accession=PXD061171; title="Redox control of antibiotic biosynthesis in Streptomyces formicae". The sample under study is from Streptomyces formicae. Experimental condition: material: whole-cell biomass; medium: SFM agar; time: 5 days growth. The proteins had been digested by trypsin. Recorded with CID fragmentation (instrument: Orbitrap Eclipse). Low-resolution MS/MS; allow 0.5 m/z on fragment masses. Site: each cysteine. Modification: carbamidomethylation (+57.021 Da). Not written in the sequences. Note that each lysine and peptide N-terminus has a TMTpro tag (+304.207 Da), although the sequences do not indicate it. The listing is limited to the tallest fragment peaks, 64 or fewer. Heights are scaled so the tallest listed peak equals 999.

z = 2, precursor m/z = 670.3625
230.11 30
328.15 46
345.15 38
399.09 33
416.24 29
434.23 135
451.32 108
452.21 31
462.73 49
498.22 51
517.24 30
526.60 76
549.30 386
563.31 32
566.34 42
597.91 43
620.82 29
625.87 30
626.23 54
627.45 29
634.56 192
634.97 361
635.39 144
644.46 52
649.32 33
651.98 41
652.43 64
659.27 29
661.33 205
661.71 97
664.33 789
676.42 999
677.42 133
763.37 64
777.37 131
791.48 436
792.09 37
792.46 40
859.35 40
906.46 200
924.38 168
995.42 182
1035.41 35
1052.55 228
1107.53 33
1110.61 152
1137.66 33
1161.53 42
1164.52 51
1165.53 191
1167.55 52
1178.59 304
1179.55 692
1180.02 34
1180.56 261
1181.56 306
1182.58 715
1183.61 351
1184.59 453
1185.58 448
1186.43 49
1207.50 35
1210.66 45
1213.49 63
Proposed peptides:
  EDDLFAGIR, 0.80
  EDDLFAGLR, 0.20
Precursor neutral mass: 1338.710 Da
Fragment matches, taking the likeliest candidate: 328.15 (y3-NH3); 345.15 (y3); 416.24 (y4); 434.23 (b1); 549.30 (b2); 563.31 (y5); 661.33 (precursor-H2O^2); 664.33 (b3); 676.42 (y6); 677.42 (y6 13C); 777.37 (b4); 791.48 (y7); 906.46 (y8); 924.38 (b5); 995.42 (b6); 1052.55 (b7); 1137.66 (a8); 1165.53 (b8)